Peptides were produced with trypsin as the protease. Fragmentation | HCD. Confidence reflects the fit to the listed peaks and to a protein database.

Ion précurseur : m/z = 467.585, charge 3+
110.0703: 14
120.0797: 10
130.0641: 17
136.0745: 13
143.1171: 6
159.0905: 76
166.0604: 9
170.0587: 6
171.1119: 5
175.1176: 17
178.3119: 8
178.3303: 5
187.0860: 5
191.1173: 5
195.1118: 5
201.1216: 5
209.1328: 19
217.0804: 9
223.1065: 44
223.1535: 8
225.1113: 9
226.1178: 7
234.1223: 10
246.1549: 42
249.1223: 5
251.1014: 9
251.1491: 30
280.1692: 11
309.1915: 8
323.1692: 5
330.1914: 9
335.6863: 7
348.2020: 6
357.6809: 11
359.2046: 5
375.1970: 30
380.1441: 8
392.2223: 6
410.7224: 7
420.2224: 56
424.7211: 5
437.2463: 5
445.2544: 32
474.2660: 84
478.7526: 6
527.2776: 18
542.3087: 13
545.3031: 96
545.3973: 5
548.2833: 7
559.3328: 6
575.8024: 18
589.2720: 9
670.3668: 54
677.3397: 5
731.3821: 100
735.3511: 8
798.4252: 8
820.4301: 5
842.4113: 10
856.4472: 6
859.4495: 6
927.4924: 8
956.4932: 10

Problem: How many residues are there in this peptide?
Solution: Length: 12 residues.

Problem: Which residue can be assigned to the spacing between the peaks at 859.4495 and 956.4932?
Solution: For a gap of 97.0437, the match is proline (P), with residue mass 97.0528.

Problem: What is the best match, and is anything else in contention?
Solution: LHPPPQWAVEAR (99%)

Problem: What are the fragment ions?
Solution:
110.0703: immonium H
143.1171: int. AV-CO
159.0905: immonium W
171.1119: int. AV
175.1176: y(1)
195.1118: int. PP
223.1535: a(2)
226.1178: int. PQ
246.1549: y(2)
251.1491: b(2)
323.1692: int. PPQ
330.1914: b(3)-H2O
335.6863: b(6)++
348.2020: b(3)
357.6809: y(6)-NH3++
375.1970: y(3)
420.2224: int. PPPQ
445.2544: b(4)
474.2660: y(4)
478.7526: y(8)++
527.2776: y(9)++
542.3087: b(5)
545.3031: y(5)
575.8024: y(10)++
670.3668: b(6)
677.3397: int. PPPQWA
731.3821: y(6)
842.4113: y(7)-NH3
856.4472: b(7)
859.4495: y(7)
927.4924: b(8)
956.4932: y(8)

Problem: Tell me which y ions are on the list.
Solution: y1, y2, y3, y4, y5, y6, y7, y8, y9 and y10.